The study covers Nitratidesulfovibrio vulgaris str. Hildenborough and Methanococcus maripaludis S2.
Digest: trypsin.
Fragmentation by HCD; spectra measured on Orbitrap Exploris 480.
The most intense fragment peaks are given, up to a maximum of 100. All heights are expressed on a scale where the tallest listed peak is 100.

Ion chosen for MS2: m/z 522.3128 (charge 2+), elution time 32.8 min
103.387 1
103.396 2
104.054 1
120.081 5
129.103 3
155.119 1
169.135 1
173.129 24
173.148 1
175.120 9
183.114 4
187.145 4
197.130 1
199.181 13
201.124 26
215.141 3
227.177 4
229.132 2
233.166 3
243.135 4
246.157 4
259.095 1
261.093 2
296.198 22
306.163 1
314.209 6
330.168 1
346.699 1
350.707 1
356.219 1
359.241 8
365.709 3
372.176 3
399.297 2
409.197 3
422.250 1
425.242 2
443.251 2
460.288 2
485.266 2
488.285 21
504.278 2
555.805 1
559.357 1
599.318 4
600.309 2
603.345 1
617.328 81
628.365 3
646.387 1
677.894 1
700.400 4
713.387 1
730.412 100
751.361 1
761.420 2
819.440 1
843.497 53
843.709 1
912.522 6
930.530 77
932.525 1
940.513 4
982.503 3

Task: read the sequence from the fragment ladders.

The neutral mass of the precursor (m/z 522.3128, 2+) is 1042.611 Da.

y series, reading in from the C-terminus, initial value water plus a proton (19.018):
y1 175.120: +156.102 = R
y2 246.157: +71.037 = A
y3 359.241: +113.084 = L/I
y4 488.285: +129.044 = E
y5 617.328: +129.043 = E
y6 730.412: +113.084 = L/I
y7 843.497: +113.085 = L/I
y8 930.530: +87.033 = S
The whole peptide (MH+) lies 113.09 above the last y ion, matching L/I

b fragments, read from the N-terminus, starting with one proton (1.007):
b2 201.124: +200.117 = a gap consistent with L/I + S, or T + V
b3 314.209: +113.085 = L/I

This spectrum was matched to ISIIEEIAR, which has a computed mass of 1042.602 Da. These steps cannot tell L from I.

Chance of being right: 99%
Explained peaks:
175.12  y1 +R
246.16  y2 +A
359.24  y3 +I
488.29  y4 +E
617.33  y5 +E
730.41  y6 +I
365.71  y6^2
843.50  y7 +I
422.25  y7^2
930.53  y8 +S
201.12  b2 +IS
314.21  b3 +I
229.13  y2-NH3
599.32  y5-H2O
713.39  y6-NH3
912.52  y8-H2O
183.11  b2-H2O
296.20  b3-H2O
173.13  a2
199.18  int. II-CO
215.14  int. IE-CO
227.18  int. II
243.14  int. IE
259.10  int. EE
356.22  int. IIE
372.18  int. IEE
443.25  int. SIIE
485.27  int. IIEE